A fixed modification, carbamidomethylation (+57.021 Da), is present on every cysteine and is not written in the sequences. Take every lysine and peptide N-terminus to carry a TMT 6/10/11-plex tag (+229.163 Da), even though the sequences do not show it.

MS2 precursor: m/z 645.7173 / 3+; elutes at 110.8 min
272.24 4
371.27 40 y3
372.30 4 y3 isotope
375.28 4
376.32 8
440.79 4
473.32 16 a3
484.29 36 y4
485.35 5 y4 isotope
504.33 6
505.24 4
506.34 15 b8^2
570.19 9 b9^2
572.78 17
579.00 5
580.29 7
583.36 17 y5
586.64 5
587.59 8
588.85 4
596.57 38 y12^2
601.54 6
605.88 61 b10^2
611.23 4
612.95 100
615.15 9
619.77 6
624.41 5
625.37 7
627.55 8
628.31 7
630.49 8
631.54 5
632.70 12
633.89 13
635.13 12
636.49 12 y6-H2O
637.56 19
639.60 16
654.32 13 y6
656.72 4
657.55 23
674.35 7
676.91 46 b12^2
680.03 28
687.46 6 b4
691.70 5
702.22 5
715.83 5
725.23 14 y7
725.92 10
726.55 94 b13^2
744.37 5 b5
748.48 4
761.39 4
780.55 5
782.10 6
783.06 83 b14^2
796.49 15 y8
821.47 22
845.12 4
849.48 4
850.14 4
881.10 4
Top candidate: SLAWGPGLQAAAVLPVR
Match confidence: 99%
Mods: only the fixed ones
Chemical formula: C87[13C]4H148N23[15N]O22
Explained intensity: 54%
Bonds covered: 9 of 16
Protein match: Protein O-glucosyltransferase 3 (Poglut3, G5E897)
Location: 27-43
Observed mass: 1934.130 Da
Residues the ladder does not order: S1-W4, P6-L8, P15-R17

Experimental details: The origin of the sample is Mus musculus. Digestion was done with trypsin. Dissociation method: CID. MS2 resolution: low (0.5 m/z tolerance).